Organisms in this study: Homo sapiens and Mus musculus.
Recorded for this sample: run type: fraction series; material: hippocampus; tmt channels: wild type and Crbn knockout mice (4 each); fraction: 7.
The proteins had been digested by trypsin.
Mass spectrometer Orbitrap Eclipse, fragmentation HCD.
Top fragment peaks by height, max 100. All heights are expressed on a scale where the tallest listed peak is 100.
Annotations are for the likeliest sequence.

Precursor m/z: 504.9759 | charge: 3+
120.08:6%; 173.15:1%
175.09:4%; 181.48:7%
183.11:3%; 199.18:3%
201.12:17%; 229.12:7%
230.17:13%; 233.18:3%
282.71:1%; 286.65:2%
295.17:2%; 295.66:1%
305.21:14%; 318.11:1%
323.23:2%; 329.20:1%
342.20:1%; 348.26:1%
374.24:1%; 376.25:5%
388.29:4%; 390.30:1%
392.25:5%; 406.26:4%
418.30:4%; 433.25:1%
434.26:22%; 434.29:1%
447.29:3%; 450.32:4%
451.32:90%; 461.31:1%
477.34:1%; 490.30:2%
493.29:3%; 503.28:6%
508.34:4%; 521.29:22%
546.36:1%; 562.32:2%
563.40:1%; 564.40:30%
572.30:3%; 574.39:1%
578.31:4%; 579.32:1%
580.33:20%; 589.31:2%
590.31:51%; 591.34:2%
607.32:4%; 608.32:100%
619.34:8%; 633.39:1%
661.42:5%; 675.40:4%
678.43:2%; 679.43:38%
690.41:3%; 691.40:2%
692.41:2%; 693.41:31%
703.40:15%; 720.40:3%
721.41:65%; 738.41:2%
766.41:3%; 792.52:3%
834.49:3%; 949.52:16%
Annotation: 608.32 b3, 451.32 y1, 721.41 b4, 590.31 b3-18, 679.43 y3, 693.41 a4, 564.40 y2, 521.29 b2, 434.26 b1, 580.33 a3, 201.12 internal SL, 949.52 b6, 703.40 b4-18, 305.21 intact tag, 229.12 internal ID, 503.28 b2-18, 661.42 y3-18, 406.26 a1, 792.52 y4, 834.49 b5, 183.11 internal SL-18, 493.29 a2, 342.20 internal LID, 282.71 y2^2, 434.29 y1-17
Likeliest peptide: [TMTpro]-ESSLIDLK[TMTpro] (secure)
Elemental formula: C55[13C]14H119N11[15N]4O21 | Cleavages seen: 7 of 7 | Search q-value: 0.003 | Order not shown by the fragments: none